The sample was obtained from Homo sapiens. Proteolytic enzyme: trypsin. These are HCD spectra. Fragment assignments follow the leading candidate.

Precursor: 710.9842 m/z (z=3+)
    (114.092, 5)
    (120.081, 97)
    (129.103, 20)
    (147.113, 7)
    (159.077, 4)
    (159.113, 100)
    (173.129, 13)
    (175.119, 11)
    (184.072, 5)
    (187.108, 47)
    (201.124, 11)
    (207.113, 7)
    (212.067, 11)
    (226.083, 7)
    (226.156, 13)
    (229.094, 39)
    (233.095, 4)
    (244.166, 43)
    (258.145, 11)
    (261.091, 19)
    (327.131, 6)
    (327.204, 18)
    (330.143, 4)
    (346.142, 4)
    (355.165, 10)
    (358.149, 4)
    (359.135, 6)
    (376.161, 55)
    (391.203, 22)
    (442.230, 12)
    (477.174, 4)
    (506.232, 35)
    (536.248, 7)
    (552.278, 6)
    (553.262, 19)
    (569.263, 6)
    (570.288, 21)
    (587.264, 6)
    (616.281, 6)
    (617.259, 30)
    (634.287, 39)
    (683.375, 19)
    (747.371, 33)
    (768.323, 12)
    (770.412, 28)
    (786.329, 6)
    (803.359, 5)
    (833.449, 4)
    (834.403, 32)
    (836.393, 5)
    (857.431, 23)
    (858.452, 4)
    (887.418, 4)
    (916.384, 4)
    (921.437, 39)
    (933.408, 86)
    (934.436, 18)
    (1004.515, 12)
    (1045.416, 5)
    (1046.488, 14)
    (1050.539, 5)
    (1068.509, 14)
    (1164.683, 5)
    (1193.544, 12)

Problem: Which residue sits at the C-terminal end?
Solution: Lysine, written K.

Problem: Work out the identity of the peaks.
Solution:
y1 +K 147.113
y2 +P 244.166
y3 +M[Oxidation] 391.203
y4 +D 506.232
y5 +Q 634.287
y6 +L 747.371
y7 +S 834.403
y8 +S 921.437
y9 +F 1068.509
b2 +SV 187.108
b3 +A 258.145
b8 803.359
y1-18 129.103
y2-18 226.156
y3-64 327.204
y4-64 442.230
y5-64 570.288
y5-18 616.281
y5-17 617.259
y6-64 683.375
y7-64 770.412
b6-18 569.263
b8-17 786.329
b9-18 916.384
a2 159.113
internal AS 159.077
internal SL-28 173.129
internal SL 201.124
internal EM-28 233.095
internal EM 261.091
internal SNQ 330.143
F immonium 120.081

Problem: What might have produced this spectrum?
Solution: SVASNQSEMEFSSLQDM[Oxidation]PK
Assignment confidence: confident, 99%
Other contenders: none in contention